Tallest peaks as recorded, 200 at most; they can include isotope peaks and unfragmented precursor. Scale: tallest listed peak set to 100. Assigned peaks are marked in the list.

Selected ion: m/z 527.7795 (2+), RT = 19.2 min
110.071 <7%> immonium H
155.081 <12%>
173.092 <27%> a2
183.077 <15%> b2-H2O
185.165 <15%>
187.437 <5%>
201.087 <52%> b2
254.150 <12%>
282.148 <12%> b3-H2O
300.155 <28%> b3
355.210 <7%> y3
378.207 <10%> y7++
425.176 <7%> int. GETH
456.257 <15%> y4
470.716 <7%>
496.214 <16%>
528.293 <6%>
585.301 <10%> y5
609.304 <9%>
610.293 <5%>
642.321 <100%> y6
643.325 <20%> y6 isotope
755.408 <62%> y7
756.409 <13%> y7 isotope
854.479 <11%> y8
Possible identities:
  EAVIGETHAK, 0.99
Modified residues: none
Monoisotopic mass: 1053.5455 Da
Intensity explained: 82%
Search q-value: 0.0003
From protein: peptidylprolyl isomerase (RvY_13580-1, A0A1D1VNC6)
Residues: 541-550
Protein's organism: Ramazzottius varieornatus
Order not shown by the fragments: E1-A2, H8-K10

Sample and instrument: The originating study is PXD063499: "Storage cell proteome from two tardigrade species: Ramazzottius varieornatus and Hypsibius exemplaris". The study's record names Ramazzottius varieornatus and Hypsibius exemplaris. The sample: material: storage cells; treatment: starved 48 h. Peptides were produced with trypsin as the protease. Acquired on Orbitrap Exploris 480 with HCD.